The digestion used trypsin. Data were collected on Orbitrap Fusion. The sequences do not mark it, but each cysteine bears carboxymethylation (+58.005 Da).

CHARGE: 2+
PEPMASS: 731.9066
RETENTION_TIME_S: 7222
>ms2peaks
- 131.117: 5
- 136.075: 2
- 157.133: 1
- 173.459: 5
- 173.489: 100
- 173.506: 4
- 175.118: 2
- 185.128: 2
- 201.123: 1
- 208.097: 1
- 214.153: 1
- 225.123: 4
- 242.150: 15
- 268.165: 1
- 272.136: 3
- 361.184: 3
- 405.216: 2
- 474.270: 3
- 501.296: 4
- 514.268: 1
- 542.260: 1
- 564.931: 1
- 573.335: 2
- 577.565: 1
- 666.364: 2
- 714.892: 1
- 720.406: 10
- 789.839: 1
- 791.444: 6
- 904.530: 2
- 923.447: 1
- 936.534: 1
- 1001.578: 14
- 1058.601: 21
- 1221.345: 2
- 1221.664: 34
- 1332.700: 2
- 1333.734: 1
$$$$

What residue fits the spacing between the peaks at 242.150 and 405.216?
Spacing 163.066 -> tyrosine (Y), residue mass 163.063.

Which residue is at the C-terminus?
R (arginine).

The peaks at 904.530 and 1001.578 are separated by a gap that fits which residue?
The gap comes to 97.048. The residue that fits is proline (P), residue mass 97.053.

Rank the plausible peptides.
- LQYGPLAFVLGER: almost certain, 99%

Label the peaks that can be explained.
imm. Y: 136.075
int LA-CO: 157.133
y(1): 175.118
int LA: 185.128
a(2): 214.153
b(2)-NH3: 225.123
b(2): 242.150
int GPL: 268.165
y(3): 361.184
b(3): 405.216
y(4): 474.270
y(9)^2+: 501.296
b(5)-NH3: 542.260
y(5): 573.335
y(12)-H2O^2+: 666.364
y(6): 720.406
y(7): 791.444
y(8): 904.530
y(9): 1001.578
y(10): 1058.601
y(11): 1221.664
y(12)-NH3: 1332.700

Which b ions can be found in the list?
b2 and b3.

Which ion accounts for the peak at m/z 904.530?
m/z 904.530, ion y(8), the last 8 residues (LAFVLGER), charge 1+.